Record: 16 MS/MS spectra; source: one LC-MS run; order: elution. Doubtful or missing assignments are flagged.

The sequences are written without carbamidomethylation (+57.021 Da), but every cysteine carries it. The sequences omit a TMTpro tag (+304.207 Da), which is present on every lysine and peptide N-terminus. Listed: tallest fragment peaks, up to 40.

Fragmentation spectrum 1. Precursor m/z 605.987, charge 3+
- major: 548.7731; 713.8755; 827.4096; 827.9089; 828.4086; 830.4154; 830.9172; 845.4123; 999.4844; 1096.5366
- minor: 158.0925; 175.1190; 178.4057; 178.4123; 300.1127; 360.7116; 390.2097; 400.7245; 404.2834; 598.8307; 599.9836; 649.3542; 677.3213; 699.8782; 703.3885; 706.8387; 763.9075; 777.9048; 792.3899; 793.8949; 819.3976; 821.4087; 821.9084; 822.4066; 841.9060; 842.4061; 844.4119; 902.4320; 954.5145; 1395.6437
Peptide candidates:
#1 VCRPPGPAGTEQSR - 99%
Formula: C69[13C]7H127N23[15N]2O24S; Calculated mass: 1814.9382 Da; Order taken from the database: C2-R3, P7-A8
Annotation: 1096.5366 y11, 845.4123 y8, 548.7731 y11^2, 713.8755 b11^2, 999.4844 y10, 703.3885 b3-17, 404.2834 b1, 175.1190 y1, 360.7116 b3^2, 390.2097 y3, 902.4320 y9, 777.9048 b12^2, 400.7245 b4-17^2, 677.3213 y6, 649.3542 b10^2, 599.9836 p-18^3, 158.0925 y1-17, 598.8307 b9^2, 1395.6437 y13-17, 954.5145 b6-17, 706.8387 y13^2

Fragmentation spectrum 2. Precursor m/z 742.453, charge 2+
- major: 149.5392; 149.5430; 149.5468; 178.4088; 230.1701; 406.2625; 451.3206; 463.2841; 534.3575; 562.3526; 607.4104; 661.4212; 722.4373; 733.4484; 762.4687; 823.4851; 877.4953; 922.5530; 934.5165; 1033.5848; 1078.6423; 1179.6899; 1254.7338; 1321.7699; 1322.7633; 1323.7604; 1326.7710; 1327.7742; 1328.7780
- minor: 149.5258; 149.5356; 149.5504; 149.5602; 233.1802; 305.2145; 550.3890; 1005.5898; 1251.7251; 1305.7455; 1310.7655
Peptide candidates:
#1 TGVVTDGVK - 99%
Formula: C53[13C]14H116N12[15N]4O20; Calculated mass: 1482.8903 Da; Order taken from the database: none
Annotation: 607.4104 y3, 877.4953 b6, 451.3206 y1, 562.3526 b3, 823.4851 y5, 661.4212 b4, 1033.5848 b8, 922.5530 y6, 406.2625 b1, 1078.6423 y8, 934.5165 b7, 722.4373 y4, 534.3575 a3, 463.2841 b2, 762.4687 b5, 733.4484 p-18^2, 305.2145 tag ion, 1005.5898 a8, 550.3890 y2

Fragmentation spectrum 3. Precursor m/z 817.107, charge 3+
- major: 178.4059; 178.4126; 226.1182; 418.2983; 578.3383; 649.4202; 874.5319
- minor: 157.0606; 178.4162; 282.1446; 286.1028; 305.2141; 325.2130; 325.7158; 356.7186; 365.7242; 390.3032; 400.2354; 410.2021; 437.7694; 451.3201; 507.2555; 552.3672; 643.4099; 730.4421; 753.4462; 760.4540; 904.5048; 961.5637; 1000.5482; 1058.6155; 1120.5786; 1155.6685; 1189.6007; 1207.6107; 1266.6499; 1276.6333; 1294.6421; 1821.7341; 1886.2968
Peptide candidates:
#1 LPQSSSSESSPPSPQPTK - 99%
Formula: C93[13C]14H175N23[15N]4O37; Calculated mass: 2448.2993 Da; Order taken from the database: P2-Q3, S7-E8, P14-Q15
Annotation: 578.3383 y8^2, 649.4202 y3, 418.2983 b1, 874.5319 y5, 226.1182 int PQ, 282.1446 int SPP, 1276.6333 b10-18, 1155.6685 y8, 1294.6421 b10, 643.4099 b3, 1058.6155 y7, 437.7694 y5^2, 451.3201 y1, 961.5637 y6, 1207.6107 b9, 1120.5786 b8, 904.5048 b6, 507.2555 int PPSPQ, 1266.6499 a10, 552.3672 y2, 760.4540 y4-17, 305.2141 tag ion, 390.3032 a1, 730.4421 b4, 325.2130 y3^2, 1189.6007 b9-18, 410.2021 int PSPQ

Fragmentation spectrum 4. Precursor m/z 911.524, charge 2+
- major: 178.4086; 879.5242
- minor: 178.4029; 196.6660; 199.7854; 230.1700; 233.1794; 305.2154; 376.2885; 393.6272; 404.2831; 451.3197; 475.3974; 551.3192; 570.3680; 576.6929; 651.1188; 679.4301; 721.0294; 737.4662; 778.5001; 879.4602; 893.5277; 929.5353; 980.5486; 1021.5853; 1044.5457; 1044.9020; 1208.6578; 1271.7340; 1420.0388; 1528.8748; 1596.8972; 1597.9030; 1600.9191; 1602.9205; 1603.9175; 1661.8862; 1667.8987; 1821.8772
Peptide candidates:
#1 VM[Oxidation]HLQDVEVK - 90%
Formula: C68[13C]14H138N16[15N]4O23S; Calculated mass: 1821.0316 Da; Order taken from the database: H3-L4, E8-V9
Annotation: 879.5242 p-64^2, 451.3197 y1, 404.2831 b1, 980.5486 b6-64, 778.5001 y4, 1021.5853 y6, 376.2885 a1, 1208.6578 b8-64, 679.4301 y3, 1044.5457 b6, 1271.7340 y8, 305.2154 tag ion, 737.4662 b4-64, 893.5277 y5, 551.3192 b2

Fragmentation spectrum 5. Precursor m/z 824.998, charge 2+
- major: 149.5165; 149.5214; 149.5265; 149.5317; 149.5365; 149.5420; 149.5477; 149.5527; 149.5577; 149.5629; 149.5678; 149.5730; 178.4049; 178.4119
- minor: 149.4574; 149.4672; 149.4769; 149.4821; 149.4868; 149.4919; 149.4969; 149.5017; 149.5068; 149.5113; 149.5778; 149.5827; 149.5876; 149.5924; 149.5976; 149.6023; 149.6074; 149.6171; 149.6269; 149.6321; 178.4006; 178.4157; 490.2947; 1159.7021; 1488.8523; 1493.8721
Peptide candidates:
#1 GQPLQAAVEK - 60%
#2 another sequence or form - 40%
Annotation: 490.2947 b2, 1159.7021 y8

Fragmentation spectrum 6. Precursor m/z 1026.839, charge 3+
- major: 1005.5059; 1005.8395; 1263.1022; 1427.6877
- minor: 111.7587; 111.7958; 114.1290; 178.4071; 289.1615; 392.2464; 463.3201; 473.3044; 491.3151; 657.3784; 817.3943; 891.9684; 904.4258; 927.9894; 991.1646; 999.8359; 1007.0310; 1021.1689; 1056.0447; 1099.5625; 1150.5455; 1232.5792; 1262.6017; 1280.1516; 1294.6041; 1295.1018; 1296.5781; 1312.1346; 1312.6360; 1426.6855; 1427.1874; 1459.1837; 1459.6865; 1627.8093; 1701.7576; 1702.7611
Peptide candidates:
#1 SVPQSGPTVRPQEDAWASPGAYGM[Oxidation]GGR - 90%
Formula: C126[13C]7H205N37[15N]2O43S; Calculated mass: 3077.4950 Da; Order taken from the database: P3-R10, P11-D14, A15-A17, P19-M24, G25-R27
Annotation: 1005.8395 p-64^3 iso1, 1005.5059 p-64^3, 1263.1022 y25-64^2 iso1, 491.3151 b2, 1232.5792 y13-64, 891.9684 b14^2, 1262.6017 y25-64^2, 392.2464 b1, 1296.5781 y13, 463.3201 a2, 817.3943 y9-64, 1702.7611 y17-64 iso1, 1056.0447 b17^2, 1294.6041 y25^2, 1021.1689 p-17^3, 657.3784 b10^2, 1099.5625 b18^2, 1701.7576 y17-64, 473.3044 b2-18, 904.4258 y10-64, 289.1615 y3

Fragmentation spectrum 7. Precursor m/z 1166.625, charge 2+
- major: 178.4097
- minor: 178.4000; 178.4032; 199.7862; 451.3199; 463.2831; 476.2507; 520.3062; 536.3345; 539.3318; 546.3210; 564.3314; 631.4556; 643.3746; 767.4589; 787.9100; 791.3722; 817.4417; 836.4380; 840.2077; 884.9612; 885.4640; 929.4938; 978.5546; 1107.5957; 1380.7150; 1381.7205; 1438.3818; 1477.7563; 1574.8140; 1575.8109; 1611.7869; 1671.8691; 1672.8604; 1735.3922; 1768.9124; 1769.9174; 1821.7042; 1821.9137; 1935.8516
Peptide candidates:
#1 GTTPPPPSWEPNSQTK - 99%
Formula: C92[13C]14H164N22[15N]4O32; Calculated mass: 2331.2356 Da; Order taken from the database: G1-T2, S8-W9, P11-N12, S13-T15
Annotation: 978.5546 y6, 564.3314 b3, 1575.8109 y11 iso1, 1769.9174 y13 iso1, 787.9100 y11^2, 1574.8140 y11, 884.9612 y13^2, 463.2831 b2, 836.4380 y12^2, 1768.9124 y13, 451.3199 y1, 1477.7563 y10, 546.3210 b3-18, 1671.8691 y12, 1107.5957 y7, 767.4589 y4, 1381.7205 y9 iso1, 476.2507 int PPPPS, 1380.7150 y9, 536.3345 a3, 643.3746 b4-18

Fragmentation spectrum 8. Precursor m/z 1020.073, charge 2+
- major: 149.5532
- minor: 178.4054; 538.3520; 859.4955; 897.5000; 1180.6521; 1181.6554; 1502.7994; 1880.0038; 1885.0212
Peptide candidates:
#1 SRPVDPSVPFDSK - 90%
Formula: C79[13C]14H149N19[15N]4O27; Calculated mass: 2038.1344 Da; Order taken from the database: S1-D5, P6-V8, P9-D11, S12-K13
Annotation: 859.4955 b5, 1181.6554 y8 iso1, 538.3520 y2, 1180.6521 y8, 897.5000 y5

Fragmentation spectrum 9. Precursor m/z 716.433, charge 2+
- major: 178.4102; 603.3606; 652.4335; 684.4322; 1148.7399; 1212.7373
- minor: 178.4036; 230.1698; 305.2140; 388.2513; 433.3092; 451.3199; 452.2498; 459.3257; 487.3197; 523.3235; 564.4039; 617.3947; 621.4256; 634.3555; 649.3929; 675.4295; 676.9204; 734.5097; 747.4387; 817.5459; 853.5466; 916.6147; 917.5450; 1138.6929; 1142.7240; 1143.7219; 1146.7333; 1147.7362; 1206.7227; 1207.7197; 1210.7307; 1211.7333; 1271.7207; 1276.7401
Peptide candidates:
#1 M[Oxidation]VM[Oxidation]LGLK - 90%
Formula: C51[13C]14H116N10[15N]4O16S2; Calculated mass: 1430.8486 Da; Order taken from the database: V2-M3
Annotation: 684.4322 p-64^2, 451.3199 y1, 621.4256 y3, 523.3235 a2, 305.2140 tag ion, 817.5459 y5-64, 452.2498 b1, 734.5097 y4, 916.6147 y6-64, 917.5450 b6-64, 433.3092 y1-18, 487.3197 b2-64, 747.4387 b4-64, 634.3555 b3-64, 564.4039 y2

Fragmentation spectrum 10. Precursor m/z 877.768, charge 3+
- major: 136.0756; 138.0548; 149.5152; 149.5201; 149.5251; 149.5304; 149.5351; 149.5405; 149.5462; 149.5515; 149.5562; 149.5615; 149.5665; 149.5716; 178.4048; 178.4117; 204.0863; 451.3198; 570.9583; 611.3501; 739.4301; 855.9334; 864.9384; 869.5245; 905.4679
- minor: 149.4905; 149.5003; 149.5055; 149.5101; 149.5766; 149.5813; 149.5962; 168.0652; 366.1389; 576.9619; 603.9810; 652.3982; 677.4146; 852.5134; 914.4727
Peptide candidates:
#1 SFISISNSSSAENDNYCK - 90%
Formula: C99[13C]14H177N25[15N]4O40S; Calculated mass: 2630.2779 Da; Order taken from the database: S1-I3, S6-Y16
Annotation: 611.3501 y2, 739.4301 b4, 136.0756 imm(Y), 451.3198 y1, 652.3982 b3, 852.5134 b5

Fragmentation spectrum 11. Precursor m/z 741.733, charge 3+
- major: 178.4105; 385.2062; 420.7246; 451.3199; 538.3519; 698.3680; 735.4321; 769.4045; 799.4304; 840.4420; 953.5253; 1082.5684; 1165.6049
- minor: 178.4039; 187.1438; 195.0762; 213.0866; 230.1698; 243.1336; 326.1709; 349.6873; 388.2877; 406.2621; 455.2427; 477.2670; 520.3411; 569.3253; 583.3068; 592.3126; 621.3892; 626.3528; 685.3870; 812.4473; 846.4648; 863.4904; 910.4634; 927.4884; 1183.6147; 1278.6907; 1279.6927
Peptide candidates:
#1 TYEAALETIQNM[Oxidation]SK - 99%
Formula: C84[13C]14H161N19[15N]4O32S; Calculated mass: 2222.1750 Da; Order taken from the database: none
Annotation: 840.4420 b5, 538.3519 y2, 769.4045 b4, 953.5253 b6, 451.3199 y1, 385.2062 int EAAL, 698.3680 b3, 1082.5684 b7, 1165.6049 b8-18, 799.4304 y4, 735.4321 y4-64, 685.3870 y3, 927.4884 y5, 1183.6147 b8, 863.4904 y5-64, 621.3892 y3-64, 910.4634 y5-17, 455.2427 y5-18^2, 406.2621 b1, 243.1336 int LE, 569.3253 b2, 520.3411 y2-18, 1279.6927 b9-18 iso1, 812.4473 a5, 1278.6907 b9-18

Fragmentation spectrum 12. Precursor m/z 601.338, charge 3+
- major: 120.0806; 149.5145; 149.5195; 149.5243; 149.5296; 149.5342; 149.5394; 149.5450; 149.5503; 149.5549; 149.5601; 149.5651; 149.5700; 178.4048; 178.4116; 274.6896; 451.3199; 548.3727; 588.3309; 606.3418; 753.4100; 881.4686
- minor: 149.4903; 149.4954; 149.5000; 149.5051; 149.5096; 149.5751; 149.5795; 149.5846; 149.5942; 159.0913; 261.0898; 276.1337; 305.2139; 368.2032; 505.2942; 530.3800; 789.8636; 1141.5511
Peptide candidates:
#1 EATFQMELPK - 99%
Formula: C69[13C]14H134N14[15N]4O23S; Calculated mass: 1800.9941 Da; Order taken from the database: E1-A2, M6-E7
Annotation: 548.3727 y2, 881.4686 b5, 606.3418 b3, 120.0806 imm(F), 451.3199 y1, 753.4100 b4, 274.6896 y2^2, 588.3309 b3-18, 1141.5511 b7, 305.2139 tag ion, 505.2942 b2

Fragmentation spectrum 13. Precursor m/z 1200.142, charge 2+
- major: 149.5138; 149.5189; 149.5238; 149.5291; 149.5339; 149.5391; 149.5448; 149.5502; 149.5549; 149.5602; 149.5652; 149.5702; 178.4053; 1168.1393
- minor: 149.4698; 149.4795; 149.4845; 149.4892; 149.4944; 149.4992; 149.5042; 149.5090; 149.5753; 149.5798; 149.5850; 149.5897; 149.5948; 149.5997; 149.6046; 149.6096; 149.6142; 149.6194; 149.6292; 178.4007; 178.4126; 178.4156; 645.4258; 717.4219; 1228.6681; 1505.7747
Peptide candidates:
#1 QNVAIYNPSM[Oxidation]GVSVLAPYR - 60%
#2 another sequence or form - 40%
Annotation: 1168.1393 p-64^2, 717.4219 b4, 1505.7747 y14-64, 1228.6681 y12-64

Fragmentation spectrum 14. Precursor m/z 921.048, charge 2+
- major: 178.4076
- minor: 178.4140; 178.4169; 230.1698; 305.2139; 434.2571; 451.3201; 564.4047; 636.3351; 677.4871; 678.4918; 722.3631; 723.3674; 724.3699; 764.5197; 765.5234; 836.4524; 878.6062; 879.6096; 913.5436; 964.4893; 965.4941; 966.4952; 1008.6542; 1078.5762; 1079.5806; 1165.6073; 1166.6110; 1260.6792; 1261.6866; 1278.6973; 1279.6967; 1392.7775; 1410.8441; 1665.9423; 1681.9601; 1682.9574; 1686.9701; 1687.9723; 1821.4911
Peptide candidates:
#1 ESNSLEISLIK - 90%
Formula: C69[13C]14H143N15[15N]4O26; Calculated mass: 1840.0803 Da; Order taken from the database: S2-S4, L5-E6
Annotation: 451.3201 y1, 434.2571 b1, 564.4047 y2, 764.5197 y4, 964.4893 b6, 677.4871 y3, 305.2139 tag ion, 722.3631 b4

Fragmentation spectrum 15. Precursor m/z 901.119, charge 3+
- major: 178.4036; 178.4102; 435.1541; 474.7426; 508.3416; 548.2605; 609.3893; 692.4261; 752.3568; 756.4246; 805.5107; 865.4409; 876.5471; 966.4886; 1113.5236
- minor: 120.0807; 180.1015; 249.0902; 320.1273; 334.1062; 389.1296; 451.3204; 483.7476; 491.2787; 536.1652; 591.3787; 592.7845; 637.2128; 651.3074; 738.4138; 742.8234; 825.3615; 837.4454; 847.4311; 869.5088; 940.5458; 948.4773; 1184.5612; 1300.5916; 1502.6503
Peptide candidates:
#1 ADCTITM[Oxidation]ADSDFLALM[Oxidation]TGK - 99%
Formula: C102[13C]14H191N23[15N]4O39S3; Calculated mass: 2700.3306 Da; Order taken from the database: A1-D2, D9-L13
Annotation: 865.4409 b5, 609.3893 y3, 508.3416 y2, 756.4246 y4, 966.4886 b6, 752.3568 b4, 692.4261 y4-64, 876.5471 y6-64, 435.1541 int TM[Oxidation]AD, 1113.5236 b7, 805.5107 y5-64, 940.5458 y6, 869.5088 y5, 451.3204 y1, 249.0902 int TM[Oxidation], 120.0807 imm(F), 491.2787 b2, 948.4773 b6-18, 651.3074 b3, 847.4311 b5-18, 389.1296 int ADSD, 1184.5612 b8, 591.3787 y3-18, 837.4454 a5, 334.1062 int M[Oxidation]AD, 320.1273 int TM[Oxidation]A, 738.4138 y4-18

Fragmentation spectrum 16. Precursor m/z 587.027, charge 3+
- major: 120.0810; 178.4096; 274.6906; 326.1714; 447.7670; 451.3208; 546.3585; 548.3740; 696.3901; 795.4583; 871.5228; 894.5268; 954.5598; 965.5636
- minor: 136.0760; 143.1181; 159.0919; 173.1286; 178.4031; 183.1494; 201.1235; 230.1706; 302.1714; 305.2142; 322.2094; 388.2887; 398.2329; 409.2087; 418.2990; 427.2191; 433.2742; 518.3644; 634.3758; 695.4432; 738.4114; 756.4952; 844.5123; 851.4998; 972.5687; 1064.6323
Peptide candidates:
#1 LYDVVAVFPK - 99%
Formula: C73[13C]14H137N13[15N]4O20; Calculated mass: 1758.0577 Da; Order taken from the database: Y2-D3
Annotation: 548.3740 y2, 795.4583 b4, 696.3901 b3, 965.5636 b6, 451.3208 y1, 274.6906 y2^2, 894.5268 b5, 120.0810 imm(F), 433.2742 y5^2, 695.4432 y3, 136.0760 imm(Y), 418.2990 b1, 1064.6323 b7, 305.2142 tag ion

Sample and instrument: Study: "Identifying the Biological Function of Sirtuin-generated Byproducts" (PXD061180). Sample from Homo sapiens. Conditions of this sample: strain: HCT116; material: cell lysate; extract: soluble fraction after 48-58 °C heat gradient; multiplexed treatments: water control, O-acetyl-ADP-ribose, ADP-ribose, nicotinamide, NAD, AMP (1 mM each). Peptides were generated by digestion with trypsin. Setup: Orbitrap Fusion Lumos, HCD.